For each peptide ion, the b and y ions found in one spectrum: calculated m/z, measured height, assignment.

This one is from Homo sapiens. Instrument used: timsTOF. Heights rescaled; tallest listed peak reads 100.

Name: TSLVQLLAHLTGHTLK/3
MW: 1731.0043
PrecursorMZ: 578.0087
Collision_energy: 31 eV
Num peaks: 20
260.197 53 y2
302.171 51 b3
361.245 36 y3
453.761 54 y8 2+
498.303 47 y4
545.822 86 y10 2+
555.325 51 y5
602.364 73 y11 2+
642.382 34 b6
656.373 15 y6
666.393 100 y12 2+
686.391 33 b13 2+
715.928 58 y13 2+
769.457 33 y7
772.470 42 y14 2+
826.503 20 b8
906.516 43 y8
977.553 27 y9
1090.637 29 y10
1203.721 18 y11

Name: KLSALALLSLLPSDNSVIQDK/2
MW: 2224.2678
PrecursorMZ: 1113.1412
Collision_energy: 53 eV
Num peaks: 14
390.198 46 y3
503.282 76 y4
513.340 80 b5
584.377 91 b6
689.383 88 y6
697.461 54 b7
810.545 100 b8
897.577 72 b9
1005.485 53 y9
1010.661 95 b10
1102.537 31 y10
1123.745 50 b11
1215.622 54 y11
1328.706 24 y12

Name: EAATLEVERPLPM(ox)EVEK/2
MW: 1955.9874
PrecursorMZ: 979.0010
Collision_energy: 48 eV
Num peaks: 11
276.155 100 y2
504.266 83 y4
615.298 88 b6
714.367 63 b7
748.355 65 y6
843.409 32 b8
958.491 91 y8
999.511 94 b9
1114.593 79 y9
1209.647 53 b11
1243.635 63 y10

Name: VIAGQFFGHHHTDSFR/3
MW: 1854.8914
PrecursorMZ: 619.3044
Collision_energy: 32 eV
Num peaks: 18
381.680 55 y6 2+
409.219 37 y3
450.210 64 y7 2+
518.739 41 y8 2+
524.246 36 y4
547.250 100 y9 2+
620.784 53 y10 2+
625.294 27 y5
694.318 43 y11 2+
758.347 68 y12 2+
762.353 48 y6
786.858 66 y13 2+
822.377 50 y14 2+
878.919 59 y15 2+
899.412 37 y7
1036.471 31 y8
1093.492 26 y9
1240.561 30 y10

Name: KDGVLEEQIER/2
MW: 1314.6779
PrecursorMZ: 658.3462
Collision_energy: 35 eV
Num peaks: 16
244.129 29 b2
304.162 76 y2
400.219 45 b4
417.246 44 y3
513.303 53 b5
545.304 17 y4
642.346 42 b6
674.347 47 y5
771.388 7 b7
803.389 95 y6
899.447 100 b8
916.473 57 y7
1012.531 59 b9
1072.563 60 y9
1141.573 28 b10
1187.590 64 y10